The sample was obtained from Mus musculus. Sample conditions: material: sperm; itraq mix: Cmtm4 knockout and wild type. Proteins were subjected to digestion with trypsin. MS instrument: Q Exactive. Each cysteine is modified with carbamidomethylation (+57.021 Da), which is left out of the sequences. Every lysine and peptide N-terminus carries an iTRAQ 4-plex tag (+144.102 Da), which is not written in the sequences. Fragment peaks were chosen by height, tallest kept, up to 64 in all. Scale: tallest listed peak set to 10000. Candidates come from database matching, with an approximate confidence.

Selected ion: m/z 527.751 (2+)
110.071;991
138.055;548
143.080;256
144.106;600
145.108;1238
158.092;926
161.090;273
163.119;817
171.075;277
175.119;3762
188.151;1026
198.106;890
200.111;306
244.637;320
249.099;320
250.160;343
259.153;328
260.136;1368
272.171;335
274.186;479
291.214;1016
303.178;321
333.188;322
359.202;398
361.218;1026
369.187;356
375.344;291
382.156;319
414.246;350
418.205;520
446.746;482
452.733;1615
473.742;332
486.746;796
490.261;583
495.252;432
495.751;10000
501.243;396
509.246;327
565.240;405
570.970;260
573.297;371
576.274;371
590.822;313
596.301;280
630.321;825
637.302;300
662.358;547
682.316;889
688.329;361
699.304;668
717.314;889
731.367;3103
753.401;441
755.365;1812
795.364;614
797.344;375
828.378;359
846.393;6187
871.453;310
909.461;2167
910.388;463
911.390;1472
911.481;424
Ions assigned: precursor-CH4SO^2+ at 495.75, y1 at 175.12, y7-CH4SO at 731.37, b1 at 260.14, whole tag at 145.11, y3 at 361.22, y1-NH3 at 158.09, b6-CH4SO at 717.31, y6-CH4SO at 630.32, y7 at 795.36, y4 at 490.26, b3 at 418.21, y2 at 274.19, b4 at 565.24, b4-CH4SO at 501.24, y5-CH4SO at 573.30, a2 at 333.19, y5 at 637.30
Best candidate: DTGM[Oxidation]ESVR (firm)
Mods: oxidation on M4
Monoisotopic mass: 1053.4883 Da
Matched intensity: 46%
Bonds covered: 6 of 7
Protein match: Sperm microtubule inner protein 6 (SPMIP6, Q2MH31)
Position in protein: 132-139
Organism: Mus musculus
Observed mass: 1053.487 Da
Order not shown by the fragments: T2-G3